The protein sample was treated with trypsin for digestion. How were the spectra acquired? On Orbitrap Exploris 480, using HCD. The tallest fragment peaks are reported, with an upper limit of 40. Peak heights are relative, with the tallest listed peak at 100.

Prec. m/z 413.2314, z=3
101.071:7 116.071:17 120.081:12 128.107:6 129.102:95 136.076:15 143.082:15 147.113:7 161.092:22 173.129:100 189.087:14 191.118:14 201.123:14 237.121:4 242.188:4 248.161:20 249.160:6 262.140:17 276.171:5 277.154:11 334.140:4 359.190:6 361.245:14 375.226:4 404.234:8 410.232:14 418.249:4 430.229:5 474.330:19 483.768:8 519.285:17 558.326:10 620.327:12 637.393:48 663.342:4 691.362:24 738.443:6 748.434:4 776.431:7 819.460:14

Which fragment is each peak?
a2 = 173.129; y7 = 691.362; y2 = 262.140; y10++ = 519.285; y8 = 819.460; b2 = 201.123; y8++ = 410.232; y6 = 620.327; F immonium = 120.081; y9++ = 483.768; internal SSAL = 359.190; y3 = 375.226

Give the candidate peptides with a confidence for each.
TVAFKASSALKD
Confidence: 99%
Another precursor seems to contribute: STYLITK, charge 2, m/z 413.24; its peaks: y1 = 147.113; b2 = 189.087; y2 = 248.161; y3 = 361.245; y4 = 474.330; y5 = 637.393; y6 = 738.443